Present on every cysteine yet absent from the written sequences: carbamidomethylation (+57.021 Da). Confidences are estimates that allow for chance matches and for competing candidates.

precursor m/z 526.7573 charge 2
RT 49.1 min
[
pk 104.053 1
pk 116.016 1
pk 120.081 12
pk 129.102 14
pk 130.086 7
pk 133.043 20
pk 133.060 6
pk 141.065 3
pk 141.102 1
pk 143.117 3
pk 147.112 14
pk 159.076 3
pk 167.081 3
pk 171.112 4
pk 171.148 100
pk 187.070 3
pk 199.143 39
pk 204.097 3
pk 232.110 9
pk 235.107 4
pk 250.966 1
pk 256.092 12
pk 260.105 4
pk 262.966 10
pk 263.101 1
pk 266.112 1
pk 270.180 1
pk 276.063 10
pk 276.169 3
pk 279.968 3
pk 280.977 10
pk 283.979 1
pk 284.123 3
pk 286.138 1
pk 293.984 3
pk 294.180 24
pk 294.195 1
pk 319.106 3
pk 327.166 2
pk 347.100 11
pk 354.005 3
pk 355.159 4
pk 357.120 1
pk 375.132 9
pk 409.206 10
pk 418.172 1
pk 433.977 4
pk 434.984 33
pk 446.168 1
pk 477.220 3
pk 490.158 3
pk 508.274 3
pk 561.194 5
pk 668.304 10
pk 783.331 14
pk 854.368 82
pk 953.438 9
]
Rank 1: VVADCVDFK, secure
Modifications: only the fixed ones; Calculated monoisotopic mass: 1051.5008 Da; Error: -0.7 ppm; Intensity explained: 78%; Bonds covered: 8 of 8; Source protein: Transaldolase (bma-tald-1, A0A0K0IZT0)
Fragment annotation:
120.081 → imm(F)
129.102 → y1-H2O
130.086 → y1-NH3
133.043 → imm(C(cam))
143.117 → int(VA-CO)
147.112 → y1
159.076 → int(AD-CO)
171.112 → int(VA)
171.148 → a2
187.070 → int(AD)
199.143 → b2
232.110 → int(CV-CO)
235.107 → int(DF-CO)
260.105 → int(CV)
263.101 → int(DF)
270.180 → b3
276.063 → int(DC)
276.169 → y2-H2O
286.138 → int(VAD)
294.180 → y2
347.100 → int(ADC)
375.132 → int(DCV)
409.206 → y3
446.168 → int(VADC)
477.220 → y8^2
490.158 → int(DCVD)
508.274 → y4
668.304 → y5
783.331 → y6
854.368 → y7
953.438 → y8

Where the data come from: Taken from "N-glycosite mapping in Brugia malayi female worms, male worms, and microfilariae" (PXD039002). Sample species: Brugia malayi. Sample details: material: whole worms; time: adult female; treatment: PNGase F deglycosylation in 18O water; extract: total tryptic peptides (no enrichment). Proteins were cut into peptides with trypsin. Spectra were recorded on Q Exactive using HCD fragmentation.